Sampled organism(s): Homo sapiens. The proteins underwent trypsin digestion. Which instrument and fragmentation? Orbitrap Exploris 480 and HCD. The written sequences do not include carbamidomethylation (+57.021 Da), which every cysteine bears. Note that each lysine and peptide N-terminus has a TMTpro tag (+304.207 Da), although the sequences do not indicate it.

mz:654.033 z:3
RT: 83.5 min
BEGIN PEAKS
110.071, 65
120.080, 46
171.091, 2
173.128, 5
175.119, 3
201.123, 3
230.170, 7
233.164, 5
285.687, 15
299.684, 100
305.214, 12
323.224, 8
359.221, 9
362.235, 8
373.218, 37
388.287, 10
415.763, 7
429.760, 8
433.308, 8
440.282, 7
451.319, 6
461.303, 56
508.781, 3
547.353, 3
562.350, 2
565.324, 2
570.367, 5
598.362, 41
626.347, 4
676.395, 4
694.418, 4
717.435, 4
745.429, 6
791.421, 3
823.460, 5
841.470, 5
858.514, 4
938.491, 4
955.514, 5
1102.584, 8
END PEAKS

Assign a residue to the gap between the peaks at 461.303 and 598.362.
The gap amounts to 137.059; the matching residue is histidine (H) at residue mass 137.059.

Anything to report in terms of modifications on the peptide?
No, there is none to report.

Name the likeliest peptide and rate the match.
GVHFIFNKENF
Reliability: very strong

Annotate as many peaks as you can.
299.684,b3²⁺
110.071,Imm-H
461.303,b2
120.080,Imm-F
598.362,b3
373.218,b4²⁺
305.214,intact tag
1102.584,y6
433.308,a2
429.760,b5²⁺
362.235,b1
745.429,b4
570.367,a3
955.514,y5
841.470,y4
823.460,y4-H2O
858.514,b5
676.395,int. NKE
938.491,y5-NH3
694.418,int. FNK
717.435,a4
547.353,int. NK
791.421,y10-NH3²⁺
562.350,int. KE

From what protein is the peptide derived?
NADPH oxidase 2 (CYBB, P04839), residues 560 to 570.

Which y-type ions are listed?
y4, y5 and y6.

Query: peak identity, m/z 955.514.
The peak at m/z 955.514 comes from y5, that is, the last 5 residues (NKENF), charge 1+.

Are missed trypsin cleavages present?
Cleavage was missed after K8, for a total of 1.